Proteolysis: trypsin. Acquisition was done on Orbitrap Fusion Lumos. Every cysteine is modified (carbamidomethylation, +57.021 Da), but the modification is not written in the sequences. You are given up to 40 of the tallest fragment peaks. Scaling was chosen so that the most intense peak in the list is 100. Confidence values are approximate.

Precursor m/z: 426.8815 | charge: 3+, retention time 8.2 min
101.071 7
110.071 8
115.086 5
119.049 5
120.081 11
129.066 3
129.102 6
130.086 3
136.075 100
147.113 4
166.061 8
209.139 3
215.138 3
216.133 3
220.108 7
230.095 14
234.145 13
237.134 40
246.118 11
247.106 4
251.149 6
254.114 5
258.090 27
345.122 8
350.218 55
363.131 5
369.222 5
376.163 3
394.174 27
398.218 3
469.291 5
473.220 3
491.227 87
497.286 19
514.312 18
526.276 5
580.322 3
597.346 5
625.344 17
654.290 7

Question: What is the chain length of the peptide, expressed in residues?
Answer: 10 amino acid residues.

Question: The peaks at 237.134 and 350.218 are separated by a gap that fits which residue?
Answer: The match is leucine or isoleucine (L/I): gap 113.084, residue mass 113.084.

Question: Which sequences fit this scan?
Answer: VHLFQYPCSK (99%)

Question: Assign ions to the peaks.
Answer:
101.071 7 imm. Q
110.071 8 imm. H
115.086 5 unassigned
119.049 5 unassigned
120.081 11 imm. F
129.066 3 unassigned
129.102 6 y1-H2O
130.086 3 y1-NH3
136.075 100 imm. Y
147.113 4 y1
166.061 8 unassigned
209.139 3 a2
215.138 3 unassigned
216.133 3 y2-H2O
220.108 7 unassigned
230.095 14 int PC-CO
234.145 13 y2
237.134 40 b2
246.118 11 y4^2
247.106 4 unassigned
251.149 6 int HL
254.114 5 unassigned
258.090 27 int PC
345.122 8 int PCS
350.218 55 b3
363.131 5 unassigned
369.222 5 unassigned
376.163 3 y3-H2O
394.174 27 y3
398.218 3 int HLF
469.291 5 a4
473.220 3 y4-H2O
491.227 87 y4
497.286 19 b4
514.312 18 unassigned
526.276 5 int HLFQ
580.322 3 unassigned
597.346 5 a5
625.344 17 b5
654.290 7 y5

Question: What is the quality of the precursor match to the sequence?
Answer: The calculated m/z is 426.8815, so the error is 0.0 ppm.